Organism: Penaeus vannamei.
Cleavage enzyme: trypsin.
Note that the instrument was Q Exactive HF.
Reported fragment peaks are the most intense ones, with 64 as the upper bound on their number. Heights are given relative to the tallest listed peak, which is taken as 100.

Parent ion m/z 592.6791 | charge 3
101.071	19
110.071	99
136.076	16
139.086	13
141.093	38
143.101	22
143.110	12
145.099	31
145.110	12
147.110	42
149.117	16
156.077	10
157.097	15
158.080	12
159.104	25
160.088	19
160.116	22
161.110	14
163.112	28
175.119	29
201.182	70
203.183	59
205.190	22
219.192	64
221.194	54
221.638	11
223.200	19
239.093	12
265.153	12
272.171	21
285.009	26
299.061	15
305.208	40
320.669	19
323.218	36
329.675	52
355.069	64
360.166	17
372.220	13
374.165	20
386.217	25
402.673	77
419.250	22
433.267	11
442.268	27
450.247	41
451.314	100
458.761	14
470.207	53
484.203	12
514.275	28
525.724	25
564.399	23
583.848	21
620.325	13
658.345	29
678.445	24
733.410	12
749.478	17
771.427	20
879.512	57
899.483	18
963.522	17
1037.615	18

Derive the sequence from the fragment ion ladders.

The precursor appears at m/z 592.6791 with charge 3+; its neutral mass is 1775.015 Da.

y ions read from the C-terminal end; the starting point is water plus a proton (19.018):
y1 451.314: +432.296 = K(+304.21)
y2 564.399: +113.085 = L/I
y3 678.445: +114.046 = N
y4 749.478: +71.033 = A
From the end of the y ladder to the whole peptide (MH+): 1026.54 = a gap, left open

Here is the b series, read from the N-terminus and starting from a proton (1.007):
b1 442.268: +441.261 = H with the terminal +304.21
b3 658.345: +216.077 = a gap that fits D + T, or E + S (order open)
b4 771.427: +113.082 = L/I
b5 899.483: +128.056 = Q

The complement of y 749.478 lies 128.07 from b 899.483: Q

The steps fix (+304.21)-H<gap 216.077>LQQANLK(+304.21), where a mass stands for residues that they leave open. I and L are not distinguished.

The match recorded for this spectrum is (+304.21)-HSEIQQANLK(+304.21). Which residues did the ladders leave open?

The gap of 216.077 is SE, calculated 216.075.
The whole peptide comes to 1775.015 Da, against 1775.015 measured.

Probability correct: 99%
Peak identities: y1 = 451.31, y2 = 564.40, y3 = 678.45, y4 = 749.48, b1 = 442.27, b1 2+ = 221.64, b2 2+ = 265.15, b3 = 658.35, b3 2+ = 329.68, b4 = 771.43, b4 2+ = 386.22, b5 = 899.48, b5 2+ = 450.25, b6 2+ = 514.28, b3-H2O 2+ = 320.67, Imm-Q = 101.07, Imm-H = 110.07, tag ion = 305.21